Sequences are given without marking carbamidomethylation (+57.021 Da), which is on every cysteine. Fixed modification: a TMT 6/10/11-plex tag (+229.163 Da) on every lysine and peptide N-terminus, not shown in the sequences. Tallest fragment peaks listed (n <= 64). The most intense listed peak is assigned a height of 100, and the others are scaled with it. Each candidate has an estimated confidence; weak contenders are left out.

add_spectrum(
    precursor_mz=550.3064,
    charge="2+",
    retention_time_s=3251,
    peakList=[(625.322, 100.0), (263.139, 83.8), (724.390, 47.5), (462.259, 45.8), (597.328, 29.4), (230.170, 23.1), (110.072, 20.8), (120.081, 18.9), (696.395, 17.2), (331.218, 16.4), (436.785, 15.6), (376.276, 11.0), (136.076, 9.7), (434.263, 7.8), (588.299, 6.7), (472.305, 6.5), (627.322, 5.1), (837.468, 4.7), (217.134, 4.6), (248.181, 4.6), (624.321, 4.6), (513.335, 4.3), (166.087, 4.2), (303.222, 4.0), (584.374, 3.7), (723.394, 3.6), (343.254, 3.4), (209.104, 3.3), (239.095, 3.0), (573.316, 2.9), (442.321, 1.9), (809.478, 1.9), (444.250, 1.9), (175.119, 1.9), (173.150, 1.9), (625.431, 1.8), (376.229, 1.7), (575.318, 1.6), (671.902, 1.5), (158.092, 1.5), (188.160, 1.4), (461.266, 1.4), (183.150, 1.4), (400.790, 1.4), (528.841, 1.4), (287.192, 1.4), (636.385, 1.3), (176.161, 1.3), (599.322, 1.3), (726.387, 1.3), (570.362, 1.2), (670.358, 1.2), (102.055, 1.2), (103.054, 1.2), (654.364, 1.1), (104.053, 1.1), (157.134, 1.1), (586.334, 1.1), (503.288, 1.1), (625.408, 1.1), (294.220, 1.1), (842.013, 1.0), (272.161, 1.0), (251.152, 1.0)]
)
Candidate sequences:
- TMYVLPF - leaning, 75%
- TMYVIPF - doubtful, 20%
Observed mass: 1098.598 Da
Peaks accounted for for the leading candidate:
ion	m/z
y1	166.087
y2	263.139
b1	331.218
b2	462.259
b3	625.322
b4	724.390
b5	837.468
b2-H2O	444.250
a1	303.222
a2	434.263
a3	597.328
a4	696.395
a5	809.478
imm M	104.053
imm F	120.081
imm Y	136.076
intact tag	230.170

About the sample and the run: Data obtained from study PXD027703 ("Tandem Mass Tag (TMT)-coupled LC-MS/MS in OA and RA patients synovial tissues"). Sample organism: Homo sapiens. Recorded for this sample: run type: fraction series; material: synovial tissue; mixed groups: rheumatoid arthritis pools and osteoarthritis pools; extract: high pH reversed-phase peptide fraction. Digest: trypsin. Spectra were recorded on Q Exactive using HCD fragmentation.